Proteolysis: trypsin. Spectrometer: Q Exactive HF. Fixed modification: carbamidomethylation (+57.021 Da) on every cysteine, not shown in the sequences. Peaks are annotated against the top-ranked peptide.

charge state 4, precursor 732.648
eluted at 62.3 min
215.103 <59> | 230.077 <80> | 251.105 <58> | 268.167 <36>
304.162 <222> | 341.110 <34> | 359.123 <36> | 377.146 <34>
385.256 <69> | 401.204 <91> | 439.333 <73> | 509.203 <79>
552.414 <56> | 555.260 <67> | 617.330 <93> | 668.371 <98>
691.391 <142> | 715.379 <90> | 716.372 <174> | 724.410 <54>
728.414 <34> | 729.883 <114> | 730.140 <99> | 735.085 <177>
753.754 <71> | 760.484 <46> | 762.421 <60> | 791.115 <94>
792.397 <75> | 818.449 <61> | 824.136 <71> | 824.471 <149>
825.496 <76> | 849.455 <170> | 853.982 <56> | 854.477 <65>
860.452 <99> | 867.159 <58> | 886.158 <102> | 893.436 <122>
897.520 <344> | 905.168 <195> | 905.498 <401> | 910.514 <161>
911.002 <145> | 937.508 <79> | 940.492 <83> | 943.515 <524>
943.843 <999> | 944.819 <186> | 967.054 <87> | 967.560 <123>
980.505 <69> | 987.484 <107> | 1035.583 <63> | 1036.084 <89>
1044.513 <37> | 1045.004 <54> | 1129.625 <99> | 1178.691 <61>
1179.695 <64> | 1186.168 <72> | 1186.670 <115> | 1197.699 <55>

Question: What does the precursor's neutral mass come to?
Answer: The neutral mass is 2926.563 Da, from (m/z − 1.00728) × 4.

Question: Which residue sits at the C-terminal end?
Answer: It is arginine (R).

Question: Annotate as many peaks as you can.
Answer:
385.256	y3
818.449	y13(2+)
853.982	y14(2+)
910.514	y15(2+)
967.054	y16(2+)
1035.583	y17(2+)
724.410	y18(3+)
1129.625	y19(2+)
1186.168	y20(2+)
791.115	y20(3+)
824.136	y21(3+)
867.159	y22(3+)
886.158	y23(3+)
905.168	y24(3+)
943.515	y25(3+)
215.103	b2
230.077	N[+0.9840]GG internal
359.123	N[+0.9840]GGE internal
824.471	y21(3+)+i
854.477	y14(2+)+i
905.498	y24(3+)+i
943.843	y25(3+)+i
967.560	y16(2+)+i
1036.084	y17(2+)+i
1186.670	y20(2+)+i

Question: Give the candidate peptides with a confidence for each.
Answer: VN[+0.9840]GGEVLSTHIIARPHENLEYVLPIR
Confidence: probable